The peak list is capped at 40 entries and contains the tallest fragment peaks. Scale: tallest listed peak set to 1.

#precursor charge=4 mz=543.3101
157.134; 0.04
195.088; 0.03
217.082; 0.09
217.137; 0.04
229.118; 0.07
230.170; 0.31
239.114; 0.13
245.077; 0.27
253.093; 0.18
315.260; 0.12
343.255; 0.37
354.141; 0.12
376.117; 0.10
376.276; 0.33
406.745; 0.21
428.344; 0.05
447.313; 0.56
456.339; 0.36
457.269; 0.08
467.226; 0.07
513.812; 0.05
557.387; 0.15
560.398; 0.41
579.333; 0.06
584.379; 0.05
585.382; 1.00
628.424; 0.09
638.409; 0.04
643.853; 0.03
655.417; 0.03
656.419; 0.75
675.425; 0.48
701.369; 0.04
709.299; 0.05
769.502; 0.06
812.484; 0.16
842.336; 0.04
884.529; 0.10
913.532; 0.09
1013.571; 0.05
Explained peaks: y1+ +K[TMT6plex] at 376.276 | y2+ +A at 447.313 | y3+ +I at 560.398 | y4+ +D at 675.425 | y5+ +H at 812.484 | y5++ at 406.745 | y6+ +T at 913.532 | y6++ at 457.269 | y7++ +L at 513.812 | y8++ +M at 579.333 | y9++ +E at 643.853 | y10++ +D at 701.369 | b1+ +[TMT6plex]-L at 343.255 | b2+ +L at 456.339 | b3+ +E at 585.382 | b4+ +A at 656.419 | b5+ +L at 769.502 | b6+ +D at 884.529 | b7+ +E at 1013.571 | b4-H2O+ at 638.409 | a1+ at 315.260 | a2+ at 428.344 | a3+ at 557.387 | a4+ at 628.424 | internal-DE-CO at 217.082 | internal-LD at 229.118 | internal-TH at 239.114 | internal-DE at 245.077 | internal-HD at 253.093 | internal-THD at 354.141 | internal-DEM at 376.117 | internal-LTHD at 467.226 | cleaved tag at 230.170
Best candidate: [TMT6plex]-LLEALDEMLTHDIAK[TMT6plex]
Confidence: 0.99
Modifications: a TMT 6/10/11-plex tag on the N-terminus and a TMT 6/10/11-plex tag on K15
Elemental formula: C91[13C]8H166N20[15N]2O29S
Calculated monoisotopic mass: 2169.2121 Da
Cleavages seen: 14 of 14
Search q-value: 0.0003
From protein: EH domain-containing protein 2 (EHD2, Q9NZN4)
Location: 378-392
Taxon: Homo sapiens
Precursor neutral mass: 2169.211 Da
Order taken from the database: none

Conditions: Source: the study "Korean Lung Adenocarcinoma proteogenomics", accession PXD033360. Sampled organism(s): Homo sapiens. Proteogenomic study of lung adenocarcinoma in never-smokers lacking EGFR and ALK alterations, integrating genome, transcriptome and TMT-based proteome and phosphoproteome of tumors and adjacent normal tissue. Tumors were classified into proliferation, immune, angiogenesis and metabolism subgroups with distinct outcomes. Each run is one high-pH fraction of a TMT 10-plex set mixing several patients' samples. Recorded for this sample: material: lung tissue; clinical group: never-smoker lung adenocarcinoma without EGFR or ALK alteration; extract: tryptic peptides, high-pH reversed-phase fraction, global proteome; fraction: 5. Proteolytic enzyme: trypsin. Instrument: Q Exactive (fragmentation by HCD).